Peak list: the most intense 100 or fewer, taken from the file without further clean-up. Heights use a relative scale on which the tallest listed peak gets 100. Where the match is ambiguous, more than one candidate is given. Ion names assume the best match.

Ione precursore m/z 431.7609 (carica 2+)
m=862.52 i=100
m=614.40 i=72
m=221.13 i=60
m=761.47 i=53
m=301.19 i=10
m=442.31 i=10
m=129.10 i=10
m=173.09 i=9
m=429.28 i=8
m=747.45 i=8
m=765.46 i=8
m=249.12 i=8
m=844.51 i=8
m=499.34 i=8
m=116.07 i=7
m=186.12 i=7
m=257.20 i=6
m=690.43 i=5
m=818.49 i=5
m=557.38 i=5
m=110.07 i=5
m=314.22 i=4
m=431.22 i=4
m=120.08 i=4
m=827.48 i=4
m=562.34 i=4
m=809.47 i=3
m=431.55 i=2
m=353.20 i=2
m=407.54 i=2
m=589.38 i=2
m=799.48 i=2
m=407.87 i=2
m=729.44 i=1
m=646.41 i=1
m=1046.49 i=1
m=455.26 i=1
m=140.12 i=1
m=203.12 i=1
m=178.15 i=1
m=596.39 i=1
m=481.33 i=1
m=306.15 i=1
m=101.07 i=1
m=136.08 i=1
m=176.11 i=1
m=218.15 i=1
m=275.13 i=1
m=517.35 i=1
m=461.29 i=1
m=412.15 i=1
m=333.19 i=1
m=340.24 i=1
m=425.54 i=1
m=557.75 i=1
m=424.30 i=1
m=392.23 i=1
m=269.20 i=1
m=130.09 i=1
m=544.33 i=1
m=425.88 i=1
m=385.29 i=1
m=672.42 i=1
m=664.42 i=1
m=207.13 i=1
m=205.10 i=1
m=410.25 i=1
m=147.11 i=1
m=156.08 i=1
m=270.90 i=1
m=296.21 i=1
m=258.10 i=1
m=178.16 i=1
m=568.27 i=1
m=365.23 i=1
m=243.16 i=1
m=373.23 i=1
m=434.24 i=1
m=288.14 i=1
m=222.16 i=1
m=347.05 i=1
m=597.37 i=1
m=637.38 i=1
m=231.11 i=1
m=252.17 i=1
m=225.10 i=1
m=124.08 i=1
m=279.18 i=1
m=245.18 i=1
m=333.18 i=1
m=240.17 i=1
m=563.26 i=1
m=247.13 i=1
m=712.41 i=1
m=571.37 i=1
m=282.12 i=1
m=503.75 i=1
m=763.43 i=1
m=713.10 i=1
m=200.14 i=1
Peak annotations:
116.07	y1
120.08	immonium F
173.09	y2
186.12	int GK
205.10	int FG
221.13	a2
231.11	b2-H2O
249.12	b2
257.20	int KK
288.14	b3-H2O
301.19	y3
306.15	b3
314.22	int GKK
333.19	int FGK
365.23	b7-H2O(2+)
385.29	int KKK
429.28	y4
434.24	b4
442.31	int GKKK
461.29	int FGKK
544.33	b5-H2O
557.38	y5
562.34	b5
597.37	y6-NH3
614.40	y6
672.42	b6-H2O
690.43	b6
729.44	b7-H2O
747.45	b7
761.47	y7
862.52	p
Proposed peptide: TFGKKKGP (very strong, 99%)
Modifications: none
Matched intensity: 79%
Neutral mass: 861.507 Da

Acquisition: Sample species: Homo sapiens. Experimental condition: strain: HCT116; material: colon cancer cells. The peptides were analyzed without enzymatic digestion. Instrument for these spectra: Orbitrap Fusion Lumos.